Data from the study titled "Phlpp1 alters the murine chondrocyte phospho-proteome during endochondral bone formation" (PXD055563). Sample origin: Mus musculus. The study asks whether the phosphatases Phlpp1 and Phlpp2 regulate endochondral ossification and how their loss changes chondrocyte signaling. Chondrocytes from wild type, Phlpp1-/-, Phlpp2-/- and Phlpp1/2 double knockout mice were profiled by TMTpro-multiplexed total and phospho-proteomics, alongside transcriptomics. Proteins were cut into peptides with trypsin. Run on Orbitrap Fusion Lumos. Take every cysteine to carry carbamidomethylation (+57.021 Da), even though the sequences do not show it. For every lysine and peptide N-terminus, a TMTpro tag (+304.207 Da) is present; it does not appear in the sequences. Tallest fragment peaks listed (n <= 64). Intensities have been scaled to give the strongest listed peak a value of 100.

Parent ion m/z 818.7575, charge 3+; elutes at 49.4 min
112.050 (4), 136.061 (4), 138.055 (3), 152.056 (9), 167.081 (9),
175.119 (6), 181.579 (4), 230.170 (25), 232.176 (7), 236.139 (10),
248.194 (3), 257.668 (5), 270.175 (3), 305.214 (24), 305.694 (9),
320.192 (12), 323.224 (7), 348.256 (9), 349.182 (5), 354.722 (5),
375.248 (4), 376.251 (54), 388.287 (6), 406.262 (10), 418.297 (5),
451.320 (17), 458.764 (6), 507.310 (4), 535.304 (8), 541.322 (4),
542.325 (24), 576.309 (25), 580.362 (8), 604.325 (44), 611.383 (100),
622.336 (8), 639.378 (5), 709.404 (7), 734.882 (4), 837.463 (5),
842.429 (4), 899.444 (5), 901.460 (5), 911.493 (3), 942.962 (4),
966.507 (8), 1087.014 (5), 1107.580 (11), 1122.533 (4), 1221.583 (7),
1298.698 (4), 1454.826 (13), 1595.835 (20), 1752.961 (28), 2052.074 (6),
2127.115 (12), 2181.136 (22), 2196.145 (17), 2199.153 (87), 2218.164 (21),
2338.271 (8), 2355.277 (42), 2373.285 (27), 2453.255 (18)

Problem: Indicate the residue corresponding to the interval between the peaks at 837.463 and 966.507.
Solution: Between the peaks lies a gap of 129.044, matching glutamate (E), for which the residue mass is 129.043.

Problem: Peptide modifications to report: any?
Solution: Yes, specifically phosphorylation on S3.

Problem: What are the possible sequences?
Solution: TES(ph)PAEGKEQEEK (confidence 0.99)

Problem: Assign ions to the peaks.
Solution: 305.21: intact tag, 406.26: b1, 451.32: y1, 507.31: a2, 535.30: b2, 580.36: y2, 604.33: b3-H3PO4, 709.40: y3, 837.46: y4, 901.46: b6-H3PO4, 911.49: y11-H3PO4^2, 966.51: y5, 1752.96: y10

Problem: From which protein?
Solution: Matrin-3 (Matr3, Q8K310), residues 617 to 629 (other genes whose proteins hold it: 1).

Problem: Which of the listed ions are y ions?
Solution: y1, y2, y3, y4, y5 and y10.

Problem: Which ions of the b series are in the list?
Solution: b1 and b2.